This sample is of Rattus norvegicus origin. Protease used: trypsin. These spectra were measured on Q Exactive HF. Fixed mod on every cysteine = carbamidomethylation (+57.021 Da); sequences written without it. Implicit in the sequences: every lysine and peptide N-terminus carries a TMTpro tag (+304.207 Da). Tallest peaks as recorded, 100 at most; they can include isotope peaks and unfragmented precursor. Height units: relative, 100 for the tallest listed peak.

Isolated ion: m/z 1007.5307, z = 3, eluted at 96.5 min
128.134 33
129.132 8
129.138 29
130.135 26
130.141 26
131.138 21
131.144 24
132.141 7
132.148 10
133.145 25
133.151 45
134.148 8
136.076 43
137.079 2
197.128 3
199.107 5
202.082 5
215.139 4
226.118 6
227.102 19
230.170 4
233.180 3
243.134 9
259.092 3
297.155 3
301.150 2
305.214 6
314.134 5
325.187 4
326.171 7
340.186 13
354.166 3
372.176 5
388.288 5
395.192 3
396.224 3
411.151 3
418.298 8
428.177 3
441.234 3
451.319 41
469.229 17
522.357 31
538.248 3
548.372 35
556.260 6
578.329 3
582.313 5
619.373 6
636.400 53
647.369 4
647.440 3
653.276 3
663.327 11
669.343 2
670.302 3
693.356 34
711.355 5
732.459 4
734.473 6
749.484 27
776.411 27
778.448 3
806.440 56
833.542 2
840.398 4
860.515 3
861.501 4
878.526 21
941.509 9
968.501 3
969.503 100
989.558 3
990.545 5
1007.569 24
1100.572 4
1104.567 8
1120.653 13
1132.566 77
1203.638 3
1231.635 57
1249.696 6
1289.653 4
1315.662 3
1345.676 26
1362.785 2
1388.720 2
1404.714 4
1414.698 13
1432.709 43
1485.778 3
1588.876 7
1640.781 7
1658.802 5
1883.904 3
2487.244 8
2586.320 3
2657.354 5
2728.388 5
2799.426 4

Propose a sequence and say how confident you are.
LCDLYYVNSPELELEELNAK (0.99)

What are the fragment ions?
128.134 [reporter], 129.132 [reporter], 129.138 [reporter], 130.135 [reporter], 130.141 [reporter], 131.138 [reporter], 131.144 [reporter], 132.141 [reporter], 132.148 [reporter], 133.145 [reporter], 133.151 [reporter], 134.148 [reporter], 136.076 [Imm-Y], 137.079 [Imm-Y iso1], 199.107 [int(PE-CO)], 202.082 [int(NS)], 215.139 [int(EL-CO)], 227.102 [int(PE)], 243.134 [int(EL)], 259.092 [int(EE)], 301.150 [int(VNS)], 305.214 [intact tag], 314.134 [int(SPE)], 340.186 [int(PEL)], 354.166 [int(ELE-H2O)], 372.176 [int(ELE)], 418.298 [b1], 428.177 [int(NSPE)], 451.319 [y1], 469.229 [int(PELE)], 522.357 [y2], 578.329 [b2], 582.313 [int(PELEL)], 619.373 [y3-NH3], 636.400 [y3], 693.356 [b3], 711.355 [int(PELELE)], 732.459 [y4-NH3], 749.484 [y4], 778.448 [a4], 806.440 [b4], 860.515 [y5-H2O], 861.501 [y5-NH3], 878.526 [y5], 941.509 [a5], 969.503 [b5], 989.558 [y6-H2O], 990.545 [y6-NH3], 1104.567 [a6], 1120.653 [y7], 1132.566 [b6], 1203.638 [a7], 1231.635 [b7], 1249.696 [y8], 1345.676 [b8], 1362.785 [y9], 1404.714 [a9], 1414.698 [b9-H2O], 1432.709 [b9], 1588.876 [y11], 1640.781 [b11-H2O], 1658.802 [b11], 1883.904 [b13-NH3]